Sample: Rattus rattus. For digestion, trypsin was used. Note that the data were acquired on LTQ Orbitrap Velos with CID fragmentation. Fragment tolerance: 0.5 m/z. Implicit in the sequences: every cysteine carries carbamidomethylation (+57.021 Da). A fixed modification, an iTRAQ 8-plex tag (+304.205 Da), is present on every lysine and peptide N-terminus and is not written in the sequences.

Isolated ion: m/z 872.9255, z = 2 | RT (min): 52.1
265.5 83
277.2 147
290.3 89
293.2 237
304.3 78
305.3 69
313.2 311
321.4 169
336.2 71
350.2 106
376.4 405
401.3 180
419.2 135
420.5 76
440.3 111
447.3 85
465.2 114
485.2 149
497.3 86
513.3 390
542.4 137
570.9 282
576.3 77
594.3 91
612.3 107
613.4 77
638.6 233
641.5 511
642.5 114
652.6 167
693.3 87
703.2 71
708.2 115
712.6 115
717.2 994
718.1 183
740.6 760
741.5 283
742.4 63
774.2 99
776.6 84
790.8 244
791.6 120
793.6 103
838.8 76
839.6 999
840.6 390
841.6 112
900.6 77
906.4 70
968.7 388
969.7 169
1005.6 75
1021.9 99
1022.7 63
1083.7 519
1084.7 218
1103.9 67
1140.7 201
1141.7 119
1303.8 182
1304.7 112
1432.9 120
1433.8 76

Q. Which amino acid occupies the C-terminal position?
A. The residue is phenylalanine (F).

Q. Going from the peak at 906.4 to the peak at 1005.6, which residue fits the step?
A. The gap equals 99.2 and corresponds to valine (V), which has a residue mass of 99.1.

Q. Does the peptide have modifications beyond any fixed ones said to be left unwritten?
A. No, there is none to report.

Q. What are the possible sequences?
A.
1. AHQVVEDGYEFF | 99%

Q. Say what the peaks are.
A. 313.2 -> y2+; 376.4 -> b1+; 513.3 -> b2+; 542.4 -> b7++; 570.9 -> b8++; 641.5 -> b3+; 642.5 -> b3+ isotope; 652.6 -> b9++; 712.6 -> a4+; 717.2 -> b10++; 740.6 -> b4+; 741.5 -> b4+ isotope; 839.6 -> b5+; 840.6 -> b5+ isotope; 906.4 -> y7+; 968.7 -> b6+; 969.7 -> b6+ isotope; 1005.6 -> y8+; 1083.7 -> b7+; 1084.7 -> b7+ isotope; 1140.7 -> b8+; 1141.7 -> b8+ isotope; 1303.8 -> b9+; 1304.7 -> b9+ isotope; 1432.9 -> b10+; 1433.8 -> b10+ isotope

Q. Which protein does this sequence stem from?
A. Serine/threonine-protein phosphatase PP1-alpha catalytic subunit (Ppp1ca, P62138, Rattus norvegicus), residues 247 to 258 (shared; other genes: 7).

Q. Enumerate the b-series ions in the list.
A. b1, b2, b3, b4, b5, b6, b7, b8, b9 and b10.

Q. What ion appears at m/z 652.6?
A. At m/z 652.6: b9++, corresponding to the first 9 residues (AHQVVEDGY), charge 2+.